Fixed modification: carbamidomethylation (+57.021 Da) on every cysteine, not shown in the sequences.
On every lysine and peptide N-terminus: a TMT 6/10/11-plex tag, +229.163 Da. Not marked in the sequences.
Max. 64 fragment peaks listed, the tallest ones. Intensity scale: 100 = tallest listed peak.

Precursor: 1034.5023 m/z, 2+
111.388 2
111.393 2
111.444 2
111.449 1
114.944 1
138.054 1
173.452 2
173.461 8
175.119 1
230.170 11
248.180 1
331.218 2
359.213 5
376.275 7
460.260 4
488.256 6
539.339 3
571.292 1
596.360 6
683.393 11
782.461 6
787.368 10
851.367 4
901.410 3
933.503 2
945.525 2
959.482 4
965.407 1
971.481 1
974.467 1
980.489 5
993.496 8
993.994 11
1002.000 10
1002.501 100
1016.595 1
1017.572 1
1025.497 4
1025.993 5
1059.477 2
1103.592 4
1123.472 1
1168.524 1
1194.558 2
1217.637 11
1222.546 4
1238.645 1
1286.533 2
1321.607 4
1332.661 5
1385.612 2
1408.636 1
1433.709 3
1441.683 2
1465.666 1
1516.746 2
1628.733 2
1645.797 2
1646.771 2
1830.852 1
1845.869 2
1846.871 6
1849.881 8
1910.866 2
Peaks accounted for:
y1	376.275
y2	539.339
y3	596.360
y4	683.393
y5	782.461
y6	945.525
y8	1103.592
y9	1217.637
y10	1332.661
y11	1433.709
b1	359.213
b2	488.256
b5	851.367
b6	965.407
b8	1123.472
b9	1286.533
b10	1385.612
y12-CH4SO	1516.746
y13-CH4SO	1645.797
b3-CH4SO	571.292
b5-CH4SO	787.368
b6-CH4SO	901.410
b8-CH4SO	1059.477
b9-CH4SO	1222.546
b10-CH4SO	1321.607
b11-CH4SO	1408.636
b12-CH4SO	1465.666
b13-CH4SO	1628.733
a1	331.218
a2	460.260
p-CH4SO 2+	1002.501
p-H2O 2+	1025.497
p-NH3 2+	1025.993
cleaved tag	230.170
Peptide call: EEM[Oxidation]TDNTGYVSGYK, probability 99%
Modifications: oxidation on M3
Formula: C83[13C]8H140N18[15N]2O32S
Calculated mass: 2066.9872 Da
Precursor mass error: +1.4 ppm
Matched intensity: 72%
Observed mass: 2066.990 Da
Order not shown by the fragments: T7-G8

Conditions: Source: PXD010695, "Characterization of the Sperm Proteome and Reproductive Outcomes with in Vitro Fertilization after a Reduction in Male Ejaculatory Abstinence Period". The sample material stems from Homo sapiens. The sample: material: sperm from semen; clinical group: normal. Digestion of the proteins employed trypsin. Recorded with HCD fragmentation (instrument: Orbitrap Fusion).